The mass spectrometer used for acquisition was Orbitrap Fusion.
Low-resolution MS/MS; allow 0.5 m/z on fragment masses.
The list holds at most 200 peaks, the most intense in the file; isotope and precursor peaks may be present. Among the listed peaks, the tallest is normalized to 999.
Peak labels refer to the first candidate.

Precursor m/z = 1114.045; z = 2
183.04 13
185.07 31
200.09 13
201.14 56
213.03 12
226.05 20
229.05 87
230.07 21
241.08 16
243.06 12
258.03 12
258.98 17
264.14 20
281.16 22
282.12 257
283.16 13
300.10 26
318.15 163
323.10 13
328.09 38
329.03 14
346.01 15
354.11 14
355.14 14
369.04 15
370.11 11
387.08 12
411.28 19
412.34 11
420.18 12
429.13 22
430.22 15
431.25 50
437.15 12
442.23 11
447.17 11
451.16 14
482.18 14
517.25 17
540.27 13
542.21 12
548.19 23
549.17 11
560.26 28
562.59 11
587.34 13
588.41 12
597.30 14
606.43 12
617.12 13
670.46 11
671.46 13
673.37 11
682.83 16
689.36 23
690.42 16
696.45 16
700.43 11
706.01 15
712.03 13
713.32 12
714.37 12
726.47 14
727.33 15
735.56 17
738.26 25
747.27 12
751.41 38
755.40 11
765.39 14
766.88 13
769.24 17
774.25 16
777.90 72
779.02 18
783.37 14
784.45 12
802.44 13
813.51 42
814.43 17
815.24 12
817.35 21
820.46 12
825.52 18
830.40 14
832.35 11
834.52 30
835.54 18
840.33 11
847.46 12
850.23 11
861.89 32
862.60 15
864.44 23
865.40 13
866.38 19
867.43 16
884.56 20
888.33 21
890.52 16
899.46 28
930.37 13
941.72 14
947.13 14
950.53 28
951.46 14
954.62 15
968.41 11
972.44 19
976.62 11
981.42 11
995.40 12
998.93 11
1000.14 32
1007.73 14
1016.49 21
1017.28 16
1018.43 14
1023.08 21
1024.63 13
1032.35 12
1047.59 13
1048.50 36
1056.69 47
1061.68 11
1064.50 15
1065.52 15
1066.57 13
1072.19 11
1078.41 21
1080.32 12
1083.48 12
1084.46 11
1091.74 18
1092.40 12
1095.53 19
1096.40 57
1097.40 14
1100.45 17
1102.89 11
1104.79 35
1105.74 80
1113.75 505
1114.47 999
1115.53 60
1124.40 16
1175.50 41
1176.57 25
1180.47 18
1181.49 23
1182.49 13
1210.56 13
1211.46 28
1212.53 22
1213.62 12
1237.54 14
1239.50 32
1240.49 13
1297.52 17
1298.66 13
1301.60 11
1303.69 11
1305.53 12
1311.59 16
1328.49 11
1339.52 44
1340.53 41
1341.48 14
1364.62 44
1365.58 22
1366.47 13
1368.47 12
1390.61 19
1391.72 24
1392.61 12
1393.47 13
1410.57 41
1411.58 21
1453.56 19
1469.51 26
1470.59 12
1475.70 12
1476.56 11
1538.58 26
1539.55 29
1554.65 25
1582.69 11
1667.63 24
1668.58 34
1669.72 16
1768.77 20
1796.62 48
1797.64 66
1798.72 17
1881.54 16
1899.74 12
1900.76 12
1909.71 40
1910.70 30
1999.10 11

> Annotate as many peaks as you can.
201.14 a2, 229.05 b2, 318.15 y2, 328.09 b3, 429.13 b4, 431.25 y3, 542.21 y4-H2O, 560.26 y4, 689.36 y5, 774.25 b7, 777.90 y13²⁺, 817.35 y6, 834.52 b15²⁺, 888.33 y7, 930.37 b9, 950.53 y16²⁺, 1000.14 y17²⁺, 1056.69 y18²⁺, 1078.41 b10-H2O, 1096.40 b10, 1097.40 b10 iso1, 1104.79 precursor-H2O²⁺, 1210.56 b11, 1297.52 y10, 1298.66 y10 iso1, 1339.52 b12, 1340.53 b12 iso1, 1393.47 b13-NH3, 1410.57 b13, 1411.58 b13 iso1, 1453.56 y12, 1538.58 b14, 1539.55 b14 iso1, 1554.65 y13, 1667.63 b15, 1796.62 b16, 1797.64 b16 iso1, 1899.74 y16, 1900.76 y16 iso1, 1909.71 b17, 1910.70 b17 iso1

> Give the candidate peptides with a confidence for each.
* DLVTEDTGVR[Label:13C(6)15N(4)]NEAQEEIYK[Label:13C(6)15N(2)]	0.99

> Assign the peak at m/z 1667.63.
m/z 1667.63 is labelled b15, which refers to the first 15 residues (DLVTEDTGVRNEAQE), charge 1+.

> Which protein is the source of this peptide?
Nucleolar GTP-binding protein 2 (GNL2, Q13823), residues 181 to 199.